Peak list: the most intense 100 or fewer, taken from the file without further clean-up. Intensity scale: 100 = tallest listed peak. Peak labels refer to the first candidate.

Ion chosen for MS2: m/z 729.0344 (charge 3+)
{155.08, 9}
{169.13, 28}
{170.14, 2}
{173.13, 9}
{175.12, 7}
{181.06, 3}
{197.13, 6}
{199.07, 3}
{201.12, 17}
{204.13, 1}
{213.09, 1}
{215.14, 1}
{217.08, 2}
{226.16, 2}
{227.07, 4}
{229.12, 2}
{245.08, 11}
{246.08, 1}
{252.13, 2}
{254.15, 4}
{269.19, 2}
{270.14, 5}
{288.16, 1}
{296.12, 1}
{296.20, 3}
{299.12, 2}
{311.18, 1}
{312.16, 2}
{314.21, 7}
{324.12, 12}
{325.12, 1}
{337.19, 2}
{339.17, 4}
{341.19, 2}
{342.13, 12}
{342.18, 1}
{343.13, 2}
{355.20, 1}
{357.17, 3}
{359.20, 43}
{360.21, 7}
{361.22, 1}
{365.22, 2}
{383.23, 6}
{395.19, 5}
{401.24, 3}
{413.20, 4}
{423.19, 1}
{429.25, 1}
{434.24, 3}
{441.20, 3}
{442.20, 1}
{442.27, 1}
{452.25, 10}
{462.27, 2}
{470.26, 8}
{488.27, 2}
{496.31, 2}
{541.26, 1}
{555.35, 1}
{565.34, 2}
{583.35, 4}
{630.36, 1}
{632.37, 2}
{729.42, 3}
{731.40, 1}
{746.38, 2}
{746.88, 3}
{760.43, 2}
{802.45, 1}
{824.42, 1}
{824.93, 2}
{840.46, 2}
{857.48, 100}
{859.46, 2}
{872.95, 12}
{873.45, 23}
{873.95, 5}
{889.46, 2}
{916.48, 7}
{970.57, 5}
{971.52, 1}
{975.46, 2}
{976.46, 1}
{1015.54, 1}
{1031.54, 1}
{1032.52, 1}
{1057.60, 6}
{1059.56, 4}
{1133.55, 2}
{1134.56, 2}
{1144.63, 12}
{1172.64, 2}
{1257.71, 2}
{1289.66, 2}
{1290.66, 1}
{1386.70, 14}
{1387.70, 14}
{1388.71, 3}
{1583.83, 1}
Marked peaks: 175.12 is y1; 359.20 is y3; 746.38 is y14^2; 824.42 is y16^2; 872.95 is y17^2; 245.08 is b2; 342.13 is b3; 441.20 is b4; 341.19 is y3-18; 342.18 is y3-17; 975.46 is y9-17; 227.07 is b2-18; 324.12 is b3-18; 423.19 is b4-18; 217.08 is a2; 413.20 is a4; 254.15 is int(VPG); 312.16 is int(DPV); 355.20 is int(PGVT); 541.26 is int(PGVTGE); 246.08 is b2 iso1; 343.13 is b3 iso1; 360.21 is y3 iso1; 442.20 is b4 iso1; 746.88 is y14^2 iso1; 824.93 is y16^2 iso1; 873.45 is y17^2 iso1; 873.95 is y17^2 iso2; 976.46 is y9-17 iso1
Suggested sequence: EDPVPGVTGELVSGAFRDPSR (confidence 90%)
Elemental formula: C94H149N27O33 | Calculated monoisotopic mass: 2184.0811 Da | Precursor error: +0.1 ppm | Bond coverage: 7 of 20 | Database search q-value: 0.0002 | Neutral mass: 2184.081 Da
Further peaks fit a co-eluting peptide: SLLSSIPGAAVTSVR, 2+, precursor 729.42. Ions: 201.12 is b2; 314.21 is b3; 401.24 is b4; 462.27 is y4; 488.27 is b5; 632.37 is y6; 760.43 is y8; 857.48 is y9; 970.57 is y10; 1057.60 is y11; 1144.63 is y12; 1257.71 is y13

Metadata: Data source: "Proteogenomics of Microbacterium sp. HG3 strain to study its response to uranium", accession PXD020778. The biological source of the sample is Microbacterium sp. Experimental condition: strain: HG3. Enzyme used for proteolysis: trypsin. Instrument = Q Exactive HF.